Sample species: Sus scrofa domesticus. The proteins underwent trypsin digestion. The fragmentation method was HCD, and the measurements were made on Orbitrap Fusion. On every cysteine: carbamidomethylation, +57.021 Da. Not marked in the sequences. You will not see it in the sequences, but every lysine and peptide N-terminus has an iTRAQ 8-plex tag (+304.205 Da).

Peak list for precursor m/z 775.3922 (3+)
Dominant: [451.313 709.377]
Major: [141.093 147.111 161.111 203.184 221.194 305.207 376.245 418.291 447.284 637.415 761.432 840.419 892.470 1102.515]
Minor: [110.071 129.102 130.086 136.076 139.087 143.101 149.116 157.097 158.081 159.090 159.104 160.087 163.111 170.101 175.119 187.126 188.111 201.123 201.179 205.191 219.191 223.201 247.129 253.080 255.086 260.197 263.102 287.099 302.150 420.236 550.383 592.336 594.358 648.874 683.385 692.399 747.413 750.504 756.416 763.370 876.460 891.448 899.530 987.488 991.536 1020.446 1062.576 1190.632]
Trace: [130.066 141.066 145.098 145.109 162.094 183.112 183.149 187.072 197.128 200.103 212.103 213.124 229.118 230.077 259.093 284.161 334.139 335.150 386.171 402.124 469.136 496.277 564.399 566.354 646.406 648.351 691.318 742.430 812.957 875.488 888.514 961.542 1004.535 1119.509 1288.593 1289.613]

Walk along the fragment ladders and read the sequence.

The 3+ precursor ion, m/z 775.3922, has neutral mass 2323.155 Da.

Here is the y series, read from the C-terminus and starting from water plus a proton (19.018):
y1 451.313: +432.295 = K(+304.21)
y2 550.383: +99.070 = V
y3 637.415: +87.032 = S
y4 750.504: +113.089 = L/I
What remains between the final y ion and the whole peptide (MH+)? 1573.66 = an unresolved gap

Stepping through the b ions from the N-terminus, beginning from a proton (1.007):
b1 376.245: +375.238 = A with the terminal +304.21
b2 447.284: +71.039 = A
b3 594.358: +147.074 = F
b4 709.377: +115.019 = D
b5 840.419: +131.042 = M
b6 987.488: +147.069 = F
b7 1102.515: +115.027 = D
b? 1288.593: +186.078 = a mass that would fit W, or A + D, or E + G

b 1288.593 plus y 750.504 differs from the neutral mass plus two protons by 286.07 = an unresolved gap

Sequence with mass gaps: AAFDMFD{186.078}{286.07}LSVK. I and L are not distinguished.

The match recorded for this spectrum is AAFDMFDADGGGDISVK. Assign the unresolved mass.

The gap of 186.078 is AD, calculated 186.064.
The gap of 286.07 is GGGD, calculated 286.091.
Total: 2323.162 Da calculated, 2323.155 Da from the precursor.

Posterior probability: 0.99
Explained peaks: 230.077 DGG internal | 287.099 DGGG internal | 334.139 AFD internal | 376.245 b1+ | 447.284 b2+ | 451.313 y1+ | 550.383 y2+ | 566.354 a3+ | 594.358 b3+ | 637.415 y3+ | 709.377 b4+ | 750.504 y4+ | 840.419 b5+ | 987.488 b6+ | 1102.515 b7+ | 1288.593 b9+